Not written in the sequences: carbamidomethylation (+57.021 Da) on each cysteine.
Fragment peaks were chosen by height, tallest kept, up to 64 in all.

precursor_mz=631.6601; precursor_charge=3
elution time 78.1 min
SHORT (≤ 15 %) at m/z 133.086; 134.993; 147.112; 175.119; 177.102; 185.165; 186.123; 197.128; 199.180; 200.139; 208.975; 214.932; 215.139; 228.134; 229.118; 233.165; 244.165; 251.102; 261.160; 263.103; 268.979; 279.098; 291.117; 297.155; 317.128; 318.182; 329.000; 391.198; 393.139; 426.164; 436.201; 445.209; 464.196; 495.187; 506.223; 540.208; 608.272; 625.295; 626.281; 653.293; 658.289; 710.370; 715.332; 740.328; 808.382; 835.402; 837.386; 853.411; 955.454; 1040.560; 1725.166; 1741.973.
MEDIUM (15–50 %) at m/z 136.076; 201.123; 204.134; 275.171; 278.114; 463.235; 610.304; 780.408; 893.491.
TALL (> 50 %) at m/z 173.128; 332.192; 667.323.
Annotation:
m/z 147.112: y1 +K
m/z 204.134: y2 +G
m/z 275.171: y3 +A
m/z 332.192: y4 +G
m/z 463.235: y5 +M
m/z 610.304: y6 +F
m/z 667.323: y7 +G
m/z 780.408: y8 +I
m/z 893.491: y9 +L
m/z 1040.560: y10 +F
m/z 201.123: b2 +SL
m/z 626.281: b5 +FDY
m/z 740.328: b6 +N
m/z 853.411: b7 +I
m/z 186.123: y2-18
m/z 445.209: b4-18
m/z 608.272: b5-18
m/z 835.402: b7-18
m/z 173.128: a2
m/z 200.139: internal NI-28
m/z 228.134: internal NI
m/z 233.165: internal LF-28
m/z 251.102: internal DY-28
m/z 261.160: internal LF
m/z 263.103: internal FD
m/z 278.114: internal YN
m/z 279.098: internal DY
m/z 317.128: internal MGAG
m/z 318.182: internal IGF
m/z 391.198: internal YNI
m/z 393.139: internal DYN
m/z 426.164: internal FDY
m/z 506.223: internal DYNI
m/z 540.208: internal FDYN
m/z 136.076: Y immonium
Peptide call: SLFDYNIFLIGFMGAGK
Estimated confidence: very strong, 99%
Lower-ranked matches: nothing close
Theoretical neutral mass: 1891.9542 Da; Error: +2.2 ppm; Explained intensity: 83%; Bonds covered: 13 of 16; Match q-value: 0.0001; Source protein: Shikimate kinase (aroK, C7GF23); Organism: Roseburia intestinalis

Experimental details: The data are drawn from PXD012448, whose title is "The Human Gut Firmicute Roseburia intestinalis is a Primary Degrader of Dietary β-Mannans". The sample is from Roseburia intestinalis L1-82. The study asks how the gut Firmicute Roseburia intestinalis degrades dietary β-mannans. Cultures grown on YCFA with glucose or acetylated galactoglucomannan (AcGGM) as sole carbon source were compared by label-free proteomics of gel-fractionated proteins. The sample: strain: L1-82; genome: PRJNA30005; medium: YCFA with 0.5% glucose; time: mid-exponential phase. The proteins underwent trypsin digestion. Acquisition: HCD on Q Exactive.